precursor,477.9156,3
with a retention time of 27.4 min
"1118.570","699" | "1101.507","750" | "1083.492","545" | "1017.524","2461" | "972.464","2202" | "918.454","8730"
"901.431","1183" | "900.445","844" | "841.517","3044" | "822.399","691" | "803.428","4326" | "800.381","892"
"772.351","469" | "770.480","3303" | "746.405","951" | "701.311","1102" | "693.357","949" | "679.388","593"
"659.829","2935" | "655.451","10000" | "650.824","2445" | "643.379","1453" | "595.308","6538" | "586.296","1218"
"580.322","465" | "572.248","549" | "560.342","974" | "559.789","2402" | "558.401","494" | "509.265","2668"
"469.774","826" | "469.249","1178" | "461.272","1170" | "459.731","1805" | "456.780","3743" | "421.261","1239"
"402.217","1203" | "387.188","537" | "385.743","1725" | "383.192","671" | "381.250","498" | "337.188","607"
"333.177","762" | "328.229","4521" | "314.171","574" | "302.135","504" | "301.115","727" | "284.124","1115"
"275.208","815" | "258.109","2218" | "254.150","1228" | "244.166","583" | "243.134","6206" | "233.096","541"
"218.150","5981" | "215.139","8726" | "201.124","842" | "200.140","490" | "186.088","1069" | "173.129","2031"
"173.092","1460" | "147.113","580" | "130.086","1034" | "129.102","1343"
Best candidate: IEATVDGGEVKDAK (0.99)
Elemental formula: C60H102N16O24
Monoisotopic mass: 1430.7253 Da
Intensity explained: 57%
Bonds covered: 12 of 13
Protein's organism: Dehalococcoides mccartyi
Precursor neutral mass: 1430.725 Da
Order not shown by the fragments: G8-E9
Peak annotations: 918.454 (y9+) | 215.139 (a2+) | 595.308 (y12++) | 243.134 (b2+) | 218.150 (y2+) | 803.428 (y8+) | 659.829 (y13++) | 509.265 (y10++) | 1017.524 (y10+) | 650.824 (y13-H2O++) | 559.789 (y11++) | 459.731 (y9++) | 173.092 (internal AT) | 129.102 (y1-H2O+) | 402.217 (y8++) | 901.431 (y9-NH3+) | 461.272 (y4+) | 284.124 (internal EAT-H2O) | 130.086 (y1-NH3+) | 560.342 (y5+) | 746.405 (y7+) | 900.445 (y9-H2O+) | 201.124 (y2-NH3+) | 333.177 (y3+) | 1118.570 (y11+) | 147.113 (y1+) | 314.171 (b3+) | 387.188 (internal ATVD) | 302.135 (internal EAT) | 200.140 (y2-H2O+)

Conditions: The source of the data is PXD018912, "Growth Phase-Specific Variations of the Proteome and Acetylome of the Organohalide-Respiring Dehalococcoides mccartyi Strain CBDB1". Species sampled: Dehalococcoides mccartyi CBDB1. Sample details: strain: CBDB1; material: cells; medium: carbonate-buffered synthetic medium with acetate, hydrogen and 1,2,3-trichlorobenzene. The peptides result from digestion with trypsin.